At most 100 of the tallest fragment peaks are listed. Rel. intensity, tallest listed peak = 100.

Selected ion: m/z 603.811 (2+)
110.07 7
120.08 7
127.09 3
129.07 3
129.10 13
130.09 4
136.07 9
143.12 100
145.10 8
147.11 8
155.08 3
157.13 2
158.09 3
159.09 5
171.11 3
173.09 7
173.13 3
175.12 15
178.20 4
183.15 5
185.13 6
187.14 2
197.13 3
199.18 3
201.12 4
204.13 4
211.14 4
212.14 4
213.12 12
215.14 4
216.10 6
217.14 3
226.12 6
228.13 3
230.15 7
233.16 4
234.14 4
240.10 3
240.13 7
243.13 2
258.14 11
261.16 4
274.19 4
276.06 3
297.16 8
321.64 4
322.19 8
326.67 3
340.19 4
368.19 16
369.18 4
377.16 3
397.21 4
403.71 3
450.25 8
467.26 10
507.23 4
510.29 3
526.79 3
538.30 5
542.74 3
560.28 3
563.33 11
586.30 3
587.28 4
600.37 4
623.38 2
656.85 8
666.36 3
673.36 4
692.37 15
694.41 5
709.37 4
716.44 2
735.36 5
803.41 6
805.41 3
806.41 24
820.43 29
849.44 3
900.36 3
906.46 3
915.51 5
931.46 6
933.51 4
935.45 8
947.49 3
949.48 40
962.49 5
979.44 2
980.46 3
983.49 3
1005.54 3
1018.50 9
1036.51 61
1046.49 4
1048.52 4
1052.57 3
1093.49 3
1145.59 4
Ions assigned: 175.12 y1+ +R | 322.19 y2+ +F | 450.25 y3+ +Q | 563.33 y4+ +L | 692.37 y5+ +E | 820.43 y6+ +Q | 949.48 y7+ +E | 1036.51 y8+ +S | 171.11 b1+ +[+57.0215]-L | 258.14 b2+ +S | 158.09 y1-NH3+ | 803.41 y6-NH3+ | 931.46 y7-H2O+ | 1018.50 y8-H2O+ | 240.13 b2-H2O+ | 143.12 a1+ | 230.15 a2+ | 215.14 int(EL-CO) | 243.13 int(EL) | 120.08 Imm-F
Peptide: [+57.0215]-LSEQELQFR (leaning)
Observed mass: 1205.607 Da

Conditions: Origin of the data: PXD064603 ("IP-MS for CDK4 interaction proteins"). Sample from Homo sapiens. Sample details: strain: HEK-293T; material: cells; genotype: Flag-CDK4 overexpression; treatment: anti-Flag immunoprecipitation; time: 48 h after transfection; extract: Flag M2-agarose pull-down, SDS-PAGE. Proteins were digested with trypsin. Spectra from Orbitrap Fusion Lumos, fragmentation method HCD.